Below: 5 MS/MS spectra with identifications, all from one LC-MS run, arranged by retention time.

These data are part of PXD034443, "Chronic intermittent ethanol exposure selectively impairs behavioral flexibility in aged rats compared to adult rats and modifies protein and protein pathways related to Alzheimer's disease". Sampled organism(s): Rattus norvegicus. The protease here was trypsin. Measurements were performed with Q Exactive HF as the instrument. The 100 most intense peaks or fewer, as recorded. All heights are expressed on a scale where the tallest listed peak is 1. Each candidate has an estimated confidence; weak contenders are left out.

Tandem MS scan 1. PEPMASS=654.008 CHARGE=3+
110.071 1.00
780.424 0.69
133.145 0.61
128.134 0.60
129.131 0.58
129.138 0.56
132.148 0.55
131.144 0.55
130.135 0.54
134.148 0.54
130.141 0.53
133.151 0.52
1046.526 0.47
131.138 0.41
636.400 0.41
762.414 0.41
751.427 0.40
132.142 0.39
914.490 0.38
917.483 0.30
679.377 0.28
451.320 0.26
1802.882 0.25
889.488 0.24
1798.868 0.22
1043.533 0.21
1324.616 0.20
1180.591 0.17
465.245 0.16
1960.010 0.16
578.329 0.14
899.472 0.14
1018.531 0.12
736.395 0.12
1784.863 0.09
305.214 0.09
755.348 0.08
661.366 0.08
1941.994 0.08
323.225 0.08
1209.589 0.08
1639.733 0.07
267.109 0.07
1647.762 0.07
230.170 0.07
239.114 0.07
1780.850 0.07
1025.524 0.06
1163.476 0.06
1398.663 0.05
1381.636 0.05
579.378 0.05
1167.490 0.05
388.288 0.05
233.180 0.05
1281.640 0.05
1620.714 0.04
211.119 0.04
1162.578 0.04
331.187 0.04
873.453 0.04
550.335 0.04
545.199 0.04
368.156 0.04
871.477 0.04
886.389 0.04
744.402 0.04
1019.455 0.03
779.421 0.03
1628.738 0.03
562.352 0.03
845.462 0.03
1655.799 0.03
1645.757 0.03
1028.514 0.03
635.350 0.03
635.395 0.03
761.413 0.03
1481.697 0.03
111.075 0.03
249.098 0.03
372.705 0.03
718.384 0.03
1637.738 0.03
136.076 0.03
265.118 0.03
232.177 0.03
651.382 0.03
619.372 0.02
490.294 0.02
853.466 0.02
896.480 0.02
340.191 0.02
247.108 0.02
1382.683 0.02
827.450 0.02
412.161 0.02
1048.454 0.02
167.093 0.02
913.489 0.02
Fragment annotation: 451.320 y1 +K[TMTpro]; 579.378 y2 +Q; 636.400 y3 +G; 751.427 y4 +D; 914.490 y5 +Y; 1043.533 y6 +E; 1180.591 y7 +H; 1281.640 y8 +T; 1382.683 y9 +T; 465.245 b1 +[TMTpro]-C[Carbamidomethyl]; 578.329 b2 +L; 679.377 b3 +T; 780.424 b4 +T; 917.483 b5 +H; 1046.526 b6 +E; 1209.589 b7 +Y; 1324.616 b8 +D; 1381.636 b9 +G; 755.348 b10++ +Q; 562.352 y2-NH3; 619.372 y3-NH3; 896.480 y5-H2O; 1025.524 y6-H2O; 1162.578 y7-H2O; 661.366 b3-H2O; 762.414 b4-H2O; 899.472 b5-H2O; 1028.514 b6-H2O; 550.335 a2; 651.382 a3; 889.488 a5; 1018.531 a6; 1960.010 prec; 211.119 int. TH-CO; 239.114 int. TH; 249.098 int. HE-H2O; 267.109 int. HE; 368.156 int. THE; 545.199 int. HEYD; 110.071 Imm-H; 136.076 Imm-Y; 305.214 intact tag; 128.134 tag reporter; 129.131 tag reporter; 129.138 tag reporter; 130.135 tag reporter; 130.141 tag reporter; 131.138 tag reporter; 131.144 tag reporter; 132.142 tag reporter; 132.148 tag reporter; 133.145 tag reporter; 133.151 tag reporter; 134.148 tag reporter; 111.075 Imm-H isotope
Proposed sequence: [TMTpro]-C[Carbamidomethyl]LTTHEYDGQK[TMTpro]
ID confidence: high
Runners-up: -
Modified residues: a TMTpro tag on the N-terminus, carbamidomethylation on C1 and a TMTpro tag on K11
Cleavages seen: 10 of 10
Order not shown by the fragments: none

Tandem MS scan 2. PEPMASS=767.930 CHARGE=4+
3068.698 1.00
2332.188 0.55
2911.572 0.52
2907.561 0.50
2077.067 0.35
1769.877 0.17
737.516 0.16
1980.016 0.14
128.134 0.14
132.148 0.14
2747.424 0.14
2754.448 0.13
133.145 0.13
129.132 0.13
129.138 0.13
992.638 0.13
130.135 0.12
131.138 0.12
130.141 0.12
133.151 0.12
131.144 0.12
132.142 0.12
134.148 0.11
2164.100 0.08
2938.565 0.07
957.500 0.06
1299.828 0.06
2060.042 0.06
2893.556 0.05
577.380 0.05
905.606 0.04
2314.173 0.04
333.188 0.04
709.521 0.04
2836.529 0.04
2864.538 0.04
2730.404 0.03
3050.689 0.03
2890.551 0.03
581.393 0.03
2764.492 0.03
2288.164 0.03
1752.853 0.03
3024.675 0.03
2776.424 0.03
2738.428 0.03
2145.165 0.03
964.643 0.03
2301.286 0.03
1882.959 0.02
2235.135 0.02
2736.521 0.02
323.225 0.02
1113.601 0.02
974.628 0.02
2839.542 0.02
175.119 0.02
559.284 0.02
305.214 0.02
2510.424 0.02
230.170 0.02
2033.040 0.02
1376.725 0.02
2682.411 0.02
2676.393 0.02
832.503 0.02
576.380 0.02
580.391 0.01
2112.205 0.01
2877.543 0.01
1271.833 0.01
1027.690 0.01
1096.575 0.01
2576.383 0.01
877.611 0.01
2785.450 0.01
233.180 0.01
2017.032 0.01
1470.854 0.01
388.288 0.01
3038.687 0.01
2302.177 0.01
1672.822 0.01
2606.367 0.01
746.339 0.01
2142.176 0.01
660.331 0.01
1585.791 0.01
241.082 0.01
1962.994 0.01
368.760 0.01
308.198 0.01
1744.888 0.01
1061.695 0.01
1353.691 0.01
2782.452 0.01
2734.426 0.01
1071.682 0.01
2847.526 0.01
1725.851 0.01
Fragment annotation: 175.119 y1 +R; 333.188 y3 +TG; 559.284 y5 +PE; 660.331 y6 +T; 957.500 y9 +PSL; 1113.601 y10 +R; 1585.791 y14; 1672.822 y15 +S; 1769.877 y16 +P; 1882.959 y17 +L; 1980.016 y18 +P; 2077.067 y19 +P; 2164.100 y20 +S; 2235.135 y21 +A; 2332.188 y22 +P; 737.516 b1 +[TMTpro]-K[TMTpro]; 905.606 b3 +PA; 992.638 b4 +S; 1299.828 b7 +PPL; 2112.205 b14; 2510.424 b18; 2736.521 b20 +PE; 1096.575 y10-NH3; 1752.853 y16-NH3; 1962.994 y18-NH3; 2060.042 y19-NH3; 2314.173 y22-H2O; 974.628 b4-H2O; 1071.682 b5-H2O; 2877.543 b22-NH3; 709.521 a1; 877.611 a3; 964.643 a4; 1271.833 a7; 3068.698 prec; 308.198 int. PPL; 305.214 intact tag; 128.134 tag reporter; 129.132 tag reporter; 129.138 tag reporter; 130.135 tag reporter; 130.141 tag reporter; 131.138 tag reporter; 131.144 tag reporter; 132.142 tag reporter; 132.148 tag reporter; 133.145 tag reporter; 133.151 tag reporter; 134.148 tag reporter
Proposed sequence: [TMTpro]-K[TMTpro]PASPPLPSSQQERPSLTPETGR
ID confidence: high
Runners-up: -
Modified residues: a TMTpro tag on the N-terminus and a TMTpro tag on K1
Cleavages seen: 15 of 22
Order not shown by the fragments: S10-E13, P15-L17, P19-E20, T21-G22

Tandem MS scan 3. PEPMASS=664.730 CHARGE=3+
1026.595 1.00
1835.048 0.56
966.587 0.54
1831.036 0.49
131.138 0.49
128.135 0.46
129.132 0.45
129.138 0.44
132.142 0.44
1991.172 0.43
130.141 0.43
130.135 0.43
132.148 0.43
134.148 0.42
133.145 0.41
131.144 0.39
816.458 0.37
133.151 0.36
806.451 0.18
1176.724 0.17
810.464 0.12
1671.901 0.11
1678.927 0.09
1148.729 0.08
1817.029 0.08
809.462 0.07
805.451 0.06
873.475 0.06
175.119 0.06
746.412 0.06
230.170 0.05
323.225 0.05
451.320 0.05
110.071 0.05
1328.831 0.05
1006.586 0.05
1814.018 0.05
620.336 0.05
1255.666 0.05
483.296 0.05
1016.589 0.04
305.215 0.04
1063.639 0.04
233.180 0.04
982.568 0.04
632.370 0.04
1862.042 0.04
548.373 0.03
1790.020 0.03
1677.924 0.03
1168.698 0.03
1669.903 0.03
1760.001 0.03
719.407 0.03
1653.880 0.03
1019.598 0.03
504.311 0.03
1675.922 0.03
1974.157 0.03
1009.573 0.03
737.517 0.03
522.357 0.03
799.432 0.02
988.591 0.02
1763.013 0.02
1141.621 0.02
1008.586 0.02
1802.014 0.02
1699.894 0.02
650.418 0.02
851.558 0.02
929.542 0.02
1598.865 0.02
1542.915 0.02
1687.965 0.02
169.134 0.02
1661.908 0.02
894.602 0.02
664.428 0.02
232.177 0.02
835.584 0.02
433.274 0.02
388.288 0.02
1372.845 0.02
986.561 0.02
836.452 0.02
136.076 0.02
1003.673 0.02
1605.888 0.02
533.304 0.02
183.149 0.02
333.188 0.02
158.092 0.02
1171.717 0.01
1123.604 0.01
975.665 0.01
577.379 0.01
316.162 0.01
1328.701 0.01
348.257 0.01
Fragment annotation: 175.119 y1 +R; 333.188 y3 +GT; 533.304 y5 +TV; 620.336 y6 +S; 719.407 y7 +V; 816.458 y8 +P; 929.542 y9 +L; 1026.595 y10 +P; 1141.621 y11 +D; 1255.666 y12 +N; 737.517 b1 +[TMTpro]-K[TMTpro]; 851.558 b2 +N; 966.587 b3 +D; 1063.639 b4 +P; 1176.724 b5 +L; 1372.845 b7 +PV; 158.092 y1-NH3; 316.162 y3-NH3; 799.432 y8-NH3; 1008.586 y10-H2O; 1009.573 y10-NH3; 1123.604 y11-H2O; 1542.915 b9-H2O; 1148.729 a5; 305.215 intact tag; 128.135 tag reporter; 129.132 tag reporter; 129.138 tag reporter; 130.135 tag reporter; 130.141 tag reporter; 131.138 tag reporter; 131.144 tag reporter; 132.142 tag reporter; 132.148 tag reporter; 133.145 tag reporter; 133.151 tag reporter; 134.148 tag reporter
Proposed sequence: [TMTpro]-K[TMTpro]NDPLPVSTVGTR
ID confidence: high
Runners-up: -
Modified residues: a TMTpro tag on the N-terminus and a TMTpro tag on K1
Cleavages seen: 10 of 12
Order not shown by the fragments: T9-V10, G11-T12

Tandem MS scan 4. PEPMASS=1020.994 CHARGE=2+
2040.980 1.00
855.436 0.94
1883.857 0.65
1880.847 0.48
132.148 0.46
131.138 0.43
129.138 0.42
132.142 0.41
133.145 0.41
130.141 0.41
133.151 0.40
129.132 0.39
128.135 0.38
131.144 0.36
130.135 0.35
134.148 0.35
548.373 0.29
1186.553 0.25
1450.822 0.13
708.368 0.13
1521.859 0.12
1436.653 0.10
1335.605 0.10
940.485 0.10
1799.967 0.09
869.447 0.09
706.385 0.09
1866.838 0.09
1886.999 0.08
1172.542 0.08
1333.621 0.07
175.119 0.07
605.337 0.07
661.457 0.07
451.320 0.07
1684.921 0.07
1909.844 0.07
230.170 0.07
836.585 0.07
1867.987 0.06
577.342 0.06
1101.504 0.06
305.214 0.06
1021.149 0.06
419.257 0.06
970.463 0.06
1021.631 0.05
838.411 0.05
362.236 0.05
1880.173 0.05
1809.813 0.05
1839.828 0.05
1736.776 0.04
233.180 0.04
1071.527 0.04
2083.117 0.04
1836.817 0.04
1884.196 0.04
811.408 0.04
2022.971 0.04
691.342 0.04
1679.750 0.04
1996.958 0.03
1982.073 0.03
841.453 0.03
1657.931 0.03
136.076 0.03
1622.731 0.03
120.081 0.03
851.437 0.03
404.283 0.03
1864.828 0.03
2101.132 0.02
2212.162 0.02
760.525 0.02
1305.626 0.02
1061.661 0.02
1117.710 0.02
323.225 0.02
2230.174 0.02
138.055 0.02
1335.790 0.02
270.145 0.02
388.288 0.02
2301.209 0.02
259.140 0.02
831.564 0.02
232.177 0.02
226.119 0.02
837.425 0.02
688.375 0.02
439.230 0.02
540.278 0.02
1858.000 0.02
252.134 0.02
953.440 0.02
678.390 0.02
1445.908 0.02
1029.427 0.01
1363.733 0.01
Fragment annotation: 175.119 y1 +R; 439.230 y3 +YT; 540.278 y4 +T; 708.368 y6 +PA; 855.436 y7 +F; 970.463 y8 +D; 1101.504 y9 +M; 1172.542 y10 +A; 1335.605 y11 +Y; 1436.653 y12 +T; 1622.731 y13 +W; 1679.750 y14 +G; 362.236 b1 +[TMTpro]-G; 419.257 b2 +G; 605.337 b3 +W; 706.385 b4 +T; 869.447 b5 +Y; 940.485 b6 +A; 1071.527 b7 +M; 1186.553 b8 +D; 1333.621 b9 +F; 259.140 y2-NH3; 691.342 y6-NH3; 837.425 y7-H2O; 838.411 y7-NH3; 953.440 y8-NH3; 688.375 b4-H2O; 851.437 b5-H2O; 577.342 a3; 678.390 a4; 841.453 a5; 1305.626 a9; 2040.980 prec; 252.134 int. PAT-H2O; 270.145 int. PAT; 120.081 Imm-F; 136.076 Imm-Y; 305.214 intact tag; 128.135 tag reporter; 129.132 tag reporter; 129.138 tag reporter; 130.135 tag reporter; 130.141 tag reporter; 131.138 tag reporter; 131.144 tag reporter; 132.142 tag reporter; 132.148 tag reporter; 133.145 tag reporter; 133.151 tag reporter; 134.148 tag reporter
Proposed sequence: [TMTpro]-GGWTYAMDFPATYTR
ID confidence: high
Runners-up: -
Modified residues: a TMTpro tag on the N-terminus
Cleavages seen: 12 of 14
Order not shown by the fragments: P10-A11, Y13-T14

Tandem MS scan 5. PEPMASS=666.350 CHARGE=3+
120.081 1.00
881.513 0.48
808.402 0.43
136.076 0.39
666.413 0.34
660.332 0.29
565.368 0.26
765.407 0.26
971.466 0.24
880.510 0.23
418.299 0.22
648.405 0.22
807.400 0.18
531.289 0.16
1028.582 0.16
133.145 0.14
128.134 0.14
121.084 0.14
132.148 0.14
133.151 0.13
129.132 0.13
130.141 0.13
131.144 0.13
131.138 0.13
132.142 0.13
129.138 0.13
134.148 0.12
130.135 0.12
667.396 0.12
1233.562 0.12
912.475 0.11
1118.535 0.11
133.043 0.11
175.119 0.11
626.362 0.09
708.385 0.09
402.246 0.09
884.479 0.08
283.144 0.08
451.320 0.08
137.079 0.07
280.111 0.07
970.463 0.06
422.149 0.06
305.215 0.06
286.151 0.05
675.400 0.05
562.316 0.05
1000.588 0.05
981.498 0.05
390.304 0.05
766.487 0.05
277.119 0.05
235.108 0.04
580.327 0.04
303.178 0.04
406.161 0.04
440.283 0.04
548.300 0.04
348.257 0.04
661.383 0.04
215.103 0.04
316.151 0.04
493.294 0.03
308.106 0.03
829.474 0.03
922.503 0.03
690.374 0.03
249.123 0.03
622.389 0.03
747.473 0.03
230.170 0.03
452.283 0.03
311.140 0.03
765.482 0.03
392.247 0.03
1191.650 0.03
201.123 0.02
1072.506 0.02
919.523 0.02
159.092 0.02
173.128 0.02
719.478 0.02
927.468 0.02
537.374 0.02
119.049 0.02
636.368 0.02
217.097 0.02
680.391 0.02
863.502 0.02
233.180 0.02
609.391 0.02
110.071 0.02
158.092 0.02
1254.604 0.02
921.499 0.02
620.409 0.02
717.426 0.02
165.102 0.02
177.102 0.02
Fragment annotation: 175.119 y1 +R; 303.178 y2 +Q; 402.246 y3 +V; 531.289 y4 +E; 660.332 y5 +E; 807.400 y6 +F; 970.463 y7 +Y; 418.299 b1 +[TMTpro]-L; 565.368 b2 +F; 765.482 b4 +TV; 880.510 b5 +D; 158.092 y1-NH3; 286.151 y2-NH3; 648.405 b3-H2O; 747.473 b4-H2O; 390.304 a1; 537.374 a2; 173.128 int. TV-CO; 201.123 int. TV; 215.103 int. VD; 249.123 int. FT; 277.119 int. FE; 283.144 int. FY-CO; 311.140 int. FY; 316.151 int. TVD; 406.161 int. FEE; 120.081 Imm-F; 136.076 Imm-Y; 305.215 intact tag; 128.134 tag reporter; 129.132 tag reporter; 129.138 tag reporter; 130.135 tag reporter; 130.141 tag reporter; 131.138 tag reporter; 131.144 tag reporter; 132.142 tag reporter; 132.148 tag reporter; 133.145 tag reporter; 133.151 tag reporter; 134.148 tag reporter; 121.084 Imm-F isotope; 137.079 Imm-Y isotope
Proposed sequence: [TMTpro]-LFTVDFYFEEVQR
ID confidence: high
Runners-up: -
Modified residues: a TMTpro tag on the N-terminus
Cleavages seen: 11 of 12
Order not shown by the fragments: T3-V4